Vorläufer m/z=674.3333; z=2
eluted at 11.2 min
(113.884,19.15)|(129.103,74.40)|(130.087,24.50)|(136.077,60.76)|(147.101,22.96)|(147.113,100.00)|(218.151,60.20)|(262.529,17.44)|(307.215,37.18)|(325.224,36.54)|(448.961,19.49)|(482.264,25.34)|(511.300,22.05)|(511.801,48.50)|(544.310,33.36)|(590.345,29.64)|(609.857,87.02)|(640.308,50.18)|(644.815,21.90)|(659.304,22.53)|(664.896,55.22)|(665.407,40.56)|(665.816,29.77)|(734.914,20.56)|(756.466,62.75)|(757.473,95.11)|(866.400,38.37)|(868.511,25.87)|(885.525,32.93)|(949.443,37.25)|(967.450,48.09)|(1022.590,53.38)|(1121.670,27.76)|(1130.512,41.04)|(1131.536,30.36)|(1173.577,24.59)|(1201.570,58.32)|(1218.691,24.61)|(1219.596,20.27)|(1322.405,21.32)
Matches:
1) RPGAEEPETYAK (prob. 90%)
Mods: none
Chemical formula: C58H90N16O21
Precursor mass error: +4.0 ppm
Bond coverage: 5 of 11
Residues whose order the peaks leave open: R1-E6, P7-E8
Fragment assignments:
147.113  y1
218.151  y2
482.264  y4
640.308  b6
866.400  b8
967.450  b9
1130.512  b10
1201.570  b11
129.103  y1-H2O
130.087  y1-NH3
949.443  b9-H2O
665.816  parent-NH3^2
136.077  imm. Y

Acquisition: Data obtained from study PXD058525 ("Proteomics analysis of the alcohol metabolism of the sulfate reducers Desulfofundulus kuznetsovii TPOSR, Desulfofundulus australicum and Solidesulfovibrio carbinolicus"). The peptides result from digestion with trypsin. Spectra from Orbitrap Exploris 480, fragmentation method HCD.